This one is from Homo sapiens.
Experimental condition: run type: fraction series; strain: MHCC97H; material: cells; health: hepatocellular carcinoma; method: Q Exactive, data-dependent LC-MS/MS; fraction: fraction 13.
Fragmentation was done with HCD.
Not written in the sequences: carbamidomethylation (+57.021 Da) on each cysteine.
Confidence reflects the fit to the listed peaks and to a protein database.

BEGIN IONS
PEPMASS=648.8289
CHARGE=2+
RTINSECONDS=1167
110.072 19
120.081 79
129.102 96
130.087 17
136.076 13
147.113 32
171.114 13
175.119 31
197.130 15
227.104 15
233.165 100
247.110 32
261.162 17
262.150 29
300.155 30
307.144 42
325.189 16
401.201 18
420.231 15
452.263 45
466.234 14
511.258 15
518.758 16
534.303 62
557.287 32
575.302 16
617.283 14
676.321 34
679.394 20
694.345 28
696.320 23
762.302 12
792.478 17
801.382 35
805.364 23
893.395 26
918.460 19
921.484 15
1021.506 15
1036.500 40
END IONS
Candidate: FIDNLHHLCK
Conf.: 0.99
Could also be: none
Modifications: only the fixed ones
Chemical formula: C58H89N17O15S
Calculated mass: 1295.6445 Da
Explained intensity: 49%
Backbone bonds with an ion: 8 of 9
Residues whose order the peaks leave open: N4-L5
Peak annotations: 110.072 imm(H), 120.081 imm(F), 129.102 y1-18, 130.087 y1-17, 147.113 y1, 233.165 a2, 261.162 b2, 307.144 y2, 420.231 y3, 518.758 y8(2+), 557.287 y4, 575.302 y9(2+), 694.345 y5, 921.484 y7, 1036.500 y8